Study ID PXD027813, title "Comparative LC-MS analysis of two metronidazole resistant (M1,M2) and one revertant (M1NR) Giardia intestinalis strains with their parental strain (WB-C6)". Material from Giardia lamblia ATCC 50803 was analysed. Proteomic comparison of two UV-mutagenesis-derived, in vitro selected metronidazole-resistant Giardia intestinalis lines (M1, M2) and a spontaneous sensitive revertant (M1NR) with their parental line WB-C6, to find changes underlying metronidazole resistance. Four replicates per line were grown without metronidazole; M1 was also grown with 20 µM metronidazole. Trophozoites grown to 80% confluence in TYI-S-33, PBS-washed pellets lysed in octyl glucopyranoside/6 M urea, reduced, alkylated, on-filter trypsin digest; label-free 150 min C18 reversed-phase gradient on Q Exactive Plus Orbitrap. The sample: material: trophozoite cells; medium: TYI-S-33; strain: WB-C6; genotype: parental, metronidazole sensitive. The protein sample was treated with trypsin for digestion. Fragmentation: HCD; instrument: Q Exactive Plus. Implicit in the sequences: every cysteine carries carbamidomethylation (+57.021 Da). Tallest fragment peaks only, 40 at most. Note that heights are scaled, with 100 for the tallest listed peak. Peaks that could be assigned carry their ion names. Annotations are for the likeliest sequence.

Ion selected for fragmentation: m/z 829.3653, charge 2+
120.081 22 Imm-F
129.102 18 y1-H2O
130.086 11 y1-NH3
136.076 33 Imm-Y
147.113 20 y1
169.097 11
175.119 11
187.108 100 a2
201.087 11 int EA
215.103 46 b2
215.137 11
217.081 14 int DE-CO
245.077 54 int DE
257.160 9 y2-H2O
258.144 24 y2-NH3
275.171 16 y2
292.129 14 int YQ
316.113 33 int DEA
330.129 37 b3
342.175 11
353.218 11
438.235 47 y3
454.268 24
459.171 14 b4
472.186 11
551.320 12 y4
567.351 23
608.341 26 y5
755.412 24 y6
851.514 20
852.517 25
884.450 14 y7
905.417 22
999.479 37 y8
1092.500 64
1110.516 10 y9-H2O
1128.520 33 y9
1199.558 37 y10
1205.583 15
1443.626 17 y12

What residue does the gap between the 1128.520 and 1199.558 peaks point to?
Between the peaks lies a gap of 71.038, matching alanine (A), for which the residue mass is 71.037.

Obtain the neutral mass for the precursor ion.
1656.716 Da, i.e. (m/z − 1.00728) × 2.

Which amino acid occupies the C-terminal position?
K, lysine.

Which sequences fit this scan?
DVDEAEDEFGLYQK
ID confidence: firm

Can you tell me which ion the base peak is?
The peak at m/z 187.108 is a2: the first 2 residues (DV), charge 1+, minus CO.

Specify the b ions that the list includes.
b2, b3 and b4.

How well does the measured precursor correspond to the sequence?
Error in ppm: +0.3 (calculated m/z 829.3650).

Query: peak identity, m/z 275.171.
m/z 275.171 is due to y2, that is, the last 2 residues (QK), charge 1+.